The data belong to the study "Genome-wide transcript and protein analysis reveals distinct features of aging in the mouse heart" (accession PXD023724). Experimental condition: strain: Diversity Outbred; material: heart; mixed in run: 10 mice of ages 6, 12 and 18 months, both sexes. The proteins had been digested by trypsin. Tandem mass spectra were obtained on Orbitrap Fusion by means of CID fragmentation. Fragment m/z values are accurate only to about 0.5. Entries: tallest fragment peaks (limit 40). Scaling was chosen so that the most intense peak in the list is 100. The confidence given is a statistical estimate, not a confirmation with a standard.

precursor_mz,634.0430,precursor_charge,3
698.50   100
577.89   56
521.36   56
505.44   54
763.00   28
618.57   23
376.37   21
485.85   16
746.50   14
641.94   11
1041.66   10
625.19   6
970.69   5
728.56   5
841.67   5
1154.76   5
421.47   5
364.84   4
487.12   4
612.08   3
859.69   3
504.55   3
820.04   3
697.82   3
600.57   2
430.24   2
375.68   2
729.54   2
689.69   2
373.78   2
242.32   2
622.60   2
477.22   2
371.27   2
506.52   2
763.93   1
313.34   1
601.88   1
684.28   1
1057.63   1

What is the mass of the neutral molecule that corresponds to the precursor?
The calculation (m/z − 1.00728) × 3 returns 1899.107 Da.

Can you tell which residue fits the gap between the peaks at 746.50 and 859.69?
The gap comes to 113.19. The residue that fits is leucine or isoleucine (L/I), residue mass 113.08.

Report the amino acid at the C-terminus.
K, lysine.

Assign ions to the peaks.
376.37	y_1
421.47	b_6^2
485.85	b_7^2
505.44	y_2
506.52	y_2+i
521.36	b_8^2
577.89	b_9^2
600.57	y_3-H2O
618.57	y_3
641.94	b_10^2
689.69	b_11-H2O^2
698.50	b_11^2
746.50	y_4
763.00	b_12^2
859.69	y_5
970.69	b_7
1041.66	b_8
1154.76	b_9

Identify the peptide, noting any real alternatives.
(+229.16)-VAQEALEALQLEK(+229.16) (confidence 99%)